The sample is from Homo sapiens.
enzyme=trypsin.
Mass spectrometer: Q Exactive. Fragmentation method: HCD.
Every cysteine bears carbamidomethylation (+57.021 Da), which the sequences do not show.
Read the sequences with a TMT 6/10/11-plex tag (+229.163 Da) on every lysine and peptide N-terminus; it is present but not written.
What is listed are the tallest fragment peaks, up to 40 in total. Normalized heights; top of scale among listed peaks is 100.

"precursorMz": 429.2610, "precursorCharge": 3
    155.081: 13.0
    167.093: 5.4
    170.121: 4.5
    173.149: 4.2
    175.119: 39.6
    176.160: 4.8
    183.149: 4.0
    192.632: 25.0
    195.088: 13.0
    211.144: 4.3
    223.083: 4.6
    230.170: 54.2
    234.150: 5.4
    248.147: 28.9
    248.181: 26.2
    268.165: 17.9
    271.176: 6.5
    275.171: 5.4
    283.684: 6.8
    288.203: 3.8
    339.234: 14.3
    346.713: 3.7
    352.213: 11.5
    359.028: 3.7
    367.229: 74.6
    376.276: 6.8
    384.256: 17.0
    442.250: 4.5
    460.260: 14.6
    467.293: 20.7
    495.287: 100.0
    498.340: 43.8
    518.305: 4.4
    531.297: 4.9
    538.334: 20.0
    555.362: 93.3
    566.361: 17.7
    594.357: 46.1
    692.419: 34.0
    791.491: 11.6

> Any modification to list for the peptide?
No modification to report.

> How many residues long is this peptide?
Its length is 9 residues.

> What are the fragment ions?
y1 +R at 175.119, y2 +L at 288.203, y4 +PL at 498.340, y5 +G at 555.362, y6 +H at 692.419, y6(2+) at 346.713, y7 +V at 791.491, b1 +H at 367.229, b2 +Q at 495.287, b2(2+) at 248.147, b3 +V at 594.357, y2-NH3 at 271.176, y3-NH3 at 384.256, y3-NH3(2+) at 192.632, y5-NH3 at 538.334, a1 at 339.234, a2 at 467.293, a3 at 566.361, int GP at 155.081, int HG-CO at 167.093, int PL-CO at 183.149, int HG at 195.088, int PL at 211.144, int GPL at 268.165, tag ion at 230.170

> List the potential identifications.
HQVHGPLLR
Confidence: 0.99

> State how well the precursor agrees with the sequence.
We calculate m/z 429.2612, so the error is -0.5 ppm.

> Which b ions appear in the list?
b1, b2 and b3.

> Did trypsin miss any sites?
No site was missed.

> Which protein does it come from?
Basement membrane-specific heparan sulfate proteoglycan core protein (HSPG2, P98160), residues 2871 to 2879.